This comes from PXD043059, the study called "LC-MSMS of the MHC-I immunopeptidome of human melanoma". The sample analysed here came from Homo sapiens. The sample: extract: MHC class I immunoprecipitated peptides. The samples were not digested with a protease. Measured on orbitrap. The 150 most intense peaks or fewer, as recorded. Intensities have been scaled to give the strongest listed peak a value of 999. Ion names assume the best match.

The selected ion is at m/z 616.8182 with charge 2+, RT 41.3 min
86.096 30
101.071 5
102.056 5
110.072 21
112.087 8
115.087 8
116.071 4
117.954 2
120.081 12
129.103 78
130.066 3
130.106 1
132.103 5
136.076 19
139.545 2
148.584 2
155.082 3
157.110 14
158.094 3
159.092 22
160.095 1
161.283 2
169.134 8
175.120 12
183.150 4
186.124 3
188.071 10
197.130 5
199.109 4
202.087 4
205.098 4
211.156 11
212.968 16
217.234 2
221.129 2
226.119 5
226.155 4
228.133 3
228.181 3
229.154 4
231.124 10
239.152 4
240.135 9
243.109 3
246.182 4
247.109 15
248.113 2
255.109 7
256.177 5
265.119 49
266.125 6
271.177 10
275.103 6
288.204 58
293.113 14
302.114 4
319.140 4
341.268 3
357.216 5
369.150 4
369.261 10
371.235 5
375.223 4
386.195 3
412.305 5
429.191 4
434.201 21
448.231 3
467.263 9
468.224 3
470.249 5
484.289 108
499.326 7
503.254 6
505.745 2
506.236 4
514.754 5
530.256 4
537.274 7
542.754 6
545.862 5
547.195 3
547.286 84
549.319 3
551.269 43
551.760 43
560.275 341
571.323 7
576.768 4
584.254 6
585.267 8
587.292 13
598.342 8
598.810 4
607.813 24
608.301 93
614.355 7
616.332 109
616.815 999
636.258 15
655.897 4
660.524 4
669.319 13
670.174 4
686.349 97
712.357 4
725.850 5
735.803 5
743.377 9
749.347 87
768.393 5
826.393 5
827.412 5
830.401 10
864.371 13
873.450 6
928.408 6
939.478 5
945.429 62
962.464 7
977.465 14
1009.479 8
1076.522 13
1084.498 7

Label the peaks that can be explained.
132.103 → y1
288.204 → y2
547.286 → y5
749.347 → y7
864.371 → y8
977.465 → y9
1076.522 → y10
256.177 → b2
369.261 → b3
484.289 → b4
571.323 → b5
686.349 → b6
743.377 → b7
830.401 → b8
945.429 → b9
551.269 → b10++
271.177 → y2-NH3
530.256 → y5-NH3
239.152 → b2-NH3
467.263 → b4-NH3
669.319 → b6-NH3
928.408 → b9-NH3
1084.498 → b10-NH3
542.754 → b10-NH3++
228.181 → a2
341.268 → a3
607.813 → precursor-H2O++
608.301 → precursor-NH3++
616.815 → precursor++
86.096 → immonium L/I
112.087 → immonium R-NH3

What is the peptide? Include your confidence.
RVLDSDGSDRL
How sure: secure, 99%